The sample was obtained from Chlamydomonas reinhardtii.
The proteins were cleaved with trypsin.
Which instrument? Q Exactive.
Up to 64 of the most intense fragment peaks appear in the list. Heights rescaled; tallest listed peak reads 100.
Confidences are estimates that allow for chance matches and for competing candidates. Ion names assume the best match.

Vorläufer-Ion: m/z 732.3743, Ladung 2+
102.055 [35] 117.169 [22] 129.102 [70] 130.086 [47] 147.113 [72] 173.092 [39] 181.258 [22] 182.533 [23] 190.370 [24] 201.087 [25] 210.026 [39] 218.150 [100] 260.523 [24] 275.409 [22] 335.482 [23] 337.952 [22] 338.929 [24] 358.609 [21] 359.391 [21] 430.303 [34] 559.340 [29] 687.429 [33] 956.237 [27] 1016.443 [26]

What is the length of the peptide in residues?
It contains 13 residues.

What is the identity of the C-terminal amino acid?
K, that is, lysine.

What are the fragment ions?
218.150 (y2); 147.113 (y1); 129.102 (y1-H2O); 130.086 (y1-NH3); 173.092 (a2); 102.055 (a1); 430.303 (y4); 559.340 (y5); 1016.443 (b9-H2O); 201.087 (b2)

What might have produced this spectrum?
1. EATSC[+57.0215]DLKELVAK [very high, 99%]